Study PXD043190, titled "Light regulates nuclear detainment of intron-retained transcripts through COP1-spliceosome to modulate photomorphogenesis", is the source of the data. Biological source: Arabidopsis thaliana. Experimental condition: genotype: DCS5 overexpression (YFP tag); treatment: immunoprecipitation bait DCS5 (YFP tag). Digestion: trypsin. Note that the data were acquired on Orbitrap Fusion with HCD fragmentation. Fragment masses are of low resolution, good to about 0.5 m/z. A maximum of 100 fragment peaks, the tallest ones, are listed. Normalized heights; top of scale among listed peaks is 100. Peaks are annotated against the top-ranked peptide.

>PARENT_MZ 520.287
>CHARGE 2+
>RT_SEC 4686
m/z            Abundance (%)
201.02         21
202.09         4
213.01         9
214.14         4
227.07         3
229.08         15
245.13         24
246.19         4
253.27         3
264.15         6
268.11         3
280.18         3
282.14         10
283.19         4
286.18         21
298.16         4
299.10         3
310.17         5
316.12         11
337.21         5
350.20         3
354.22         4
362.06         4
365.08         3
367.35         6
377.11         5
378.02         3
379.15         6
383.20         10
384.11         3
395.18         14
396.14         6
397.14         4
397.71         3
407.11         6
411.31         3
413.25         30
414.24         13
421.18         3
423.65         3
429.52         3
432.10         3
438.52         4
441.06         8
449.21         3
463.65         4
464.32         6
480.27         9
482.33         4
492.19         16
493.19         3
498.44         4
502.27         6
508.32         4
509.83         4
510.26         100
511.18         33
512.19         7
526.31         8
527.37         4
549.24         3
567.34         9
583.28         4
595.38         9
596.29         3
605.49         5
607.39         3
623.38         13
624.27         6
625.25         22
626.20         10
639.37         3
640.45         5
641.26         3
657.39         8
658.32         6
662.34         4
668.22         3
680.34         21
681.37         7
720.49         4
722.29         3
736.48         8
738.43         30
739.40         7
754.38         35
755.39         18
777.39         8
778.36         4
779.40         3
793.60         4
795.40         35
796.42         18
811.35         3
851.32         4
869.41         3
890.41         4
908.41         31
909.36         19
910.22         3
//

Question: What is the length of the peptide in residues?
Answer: 10 amino acid residues.

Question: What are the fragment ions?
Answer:
245.13,y2+
268.11,b3-H2O+
286.18,b3+
365.08,b4-H2O+
383.20,b4+
384.11,b4+ isotope
480.27,b5+
549.24,b6-H2O+
567.34,b6+
639.37,y6-H2O+
657.39,y6+
662.34,b7-H2O+
680.34,b7+
681.37,b7+ isotope
754.38,y7+
755.39,y7+ isotope
777.39,b8-H2O+
778.36,b8-H2O+ isotope
795.40,b8+
796.42,b8+ isotope
869.41,y8+
890.41,b9-H2O+
908.41,b9+
909.36,b9+ isotope

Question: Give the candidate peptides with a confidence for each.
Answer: GIDPPSLDLL [secure]

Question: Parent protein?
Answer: T-complex protein 1 subunit zeta 1 (CCT6A, Q9M888), residues 299 to 308; the same sequence is also encoded elsewhere (other genes: 4).

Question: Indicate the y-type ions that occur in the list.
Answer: y2, y6, y7 and y8.

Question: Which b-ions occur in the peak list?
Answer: b3, b4, b5, b6, b7, b8 and b9.